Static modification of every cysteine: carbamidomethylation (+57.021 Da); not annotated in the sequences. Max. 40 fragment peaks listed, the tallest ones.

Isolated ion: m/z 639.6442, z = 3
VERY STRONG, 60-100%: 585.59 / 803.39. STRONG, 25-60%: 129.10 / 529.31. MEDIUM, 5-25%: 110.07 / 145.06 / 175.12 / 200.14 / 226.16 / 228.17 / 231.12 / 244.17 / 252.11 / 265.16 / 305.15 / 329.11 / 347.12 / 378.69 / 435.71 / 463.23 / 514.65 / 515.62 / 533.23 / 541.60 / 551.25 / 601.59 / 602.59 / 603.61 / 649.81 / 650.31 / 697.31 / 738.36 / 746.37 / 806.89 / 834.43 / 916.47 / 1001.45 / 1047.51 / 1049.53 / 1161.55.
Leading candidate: (fo)-YIADKHNMLGGCPKER (prob. 0.85); else something unlisted (prob. 0.15)
Modified residues: formylation on the N-terminus
Calculated monoisotopic mass: 1915.9033 Da
Bonds covered: 9 of 15
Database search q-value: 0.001
Source protein: Glutathione S-transferase class-mu 26 kDa isozyme (P08515)
Location: 74-89
Taxon: Schistosoma japonicum
Annotated peaks: 110.07 = immonium H, 175.12 = y1, 226.16 = internal PK, 252.11 = internal HN, 265.16 = y4++, 305.15 = b2, 378.69 = b6++, 435.71 = b7++, 529.31 = y4, 649.81 = y11++, 650.31 = y11++ M+1, 738.36 = b6-H2O, 746.37 = y6, 803.39 = y7, 806.89 = y14++, 916.47 = y8, 1001.45 = b8, 1047.51 = y9, 1161.55 = y10

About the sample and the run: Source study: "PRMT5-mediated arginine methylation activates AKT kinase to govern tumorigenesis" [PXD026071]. Material from Homo sapiens was analysed. Experimental condition: strain: HEK293T; material: cells; genotype: HA-AKT1 overexpression; time: 48 h post transfection; extract: HA immunoprecipitation, AKT1 gel band. enzyme=trypsin. Precursors were fragmented using HCD; instrument: Orbitrap Fusion Lumos.